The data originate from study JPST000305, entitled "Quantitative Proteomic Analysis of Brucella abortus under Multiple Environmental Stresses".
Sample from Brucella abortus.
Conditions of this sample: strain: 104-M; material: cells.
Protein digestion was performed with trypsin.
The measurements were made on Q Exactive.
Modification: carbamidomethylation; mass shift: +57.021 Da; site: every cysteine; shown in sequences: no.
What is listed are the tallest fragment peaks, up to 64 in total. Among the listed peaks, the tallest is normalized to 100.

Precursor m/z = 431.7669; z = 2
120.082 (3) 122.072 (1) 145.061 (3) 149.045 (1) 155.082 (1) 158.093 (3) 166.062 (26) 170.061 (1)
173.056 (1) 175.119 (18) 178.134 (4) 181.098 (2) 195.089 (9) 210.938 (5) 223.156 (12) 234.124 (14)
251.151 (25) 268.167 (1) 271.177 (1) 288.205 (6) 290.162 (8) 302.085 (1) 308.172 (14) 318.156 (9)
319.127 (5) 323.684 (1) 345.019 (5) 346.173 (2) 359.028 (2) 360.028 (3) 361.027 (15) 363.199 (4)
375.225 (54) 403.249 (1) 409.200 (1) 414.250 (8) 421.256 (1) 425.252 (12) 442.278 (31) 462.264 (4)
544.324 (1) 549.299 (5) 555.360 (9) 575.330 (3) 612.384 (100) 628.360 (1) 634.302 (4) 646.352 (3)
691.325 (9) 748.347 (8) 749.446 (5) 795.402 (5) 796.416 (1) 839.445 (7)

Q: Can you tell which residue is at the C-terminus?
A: Arginine, written R.

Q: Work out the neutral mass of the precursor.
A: Neutral mass = 2 × (m/z − 1.00728) = 861.519 Da.

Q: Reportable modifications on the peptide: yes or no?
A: No, none.

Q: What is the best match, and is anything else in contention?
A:
1) IHGLPGLR (99%)

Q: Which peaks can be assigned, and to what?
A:
| m/z | ion |
|---|---|
| 155.08 | int(PG) |
| 158.09 | y1-NH3 |
| 175.12 | y1 |
| 195.09 | int(HG) |
| 223.16 | a2 |
| 251.15 | b2 |
| 268.17 | int(GLP) |
| 271.18 | y2-NH3 |
| 288.21 | y2 |
| 290.16 | b3-H2O |
| 308.17 | b3 |
| 375.23 | y7²⁺ |
| 403.25 | b4-H2O |
| 421.26 | b4 |
| 425.25 | y4-NH3 |
| 442.28 | y4 |
| 555.36 | y5 |
| 575.33 | b6 |
| 612.38 | y6 |
| 749.45 | y7 |

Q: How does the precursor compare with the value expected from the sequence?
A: Calculated m/z 431.7665 implies an error of +0.9 ppm.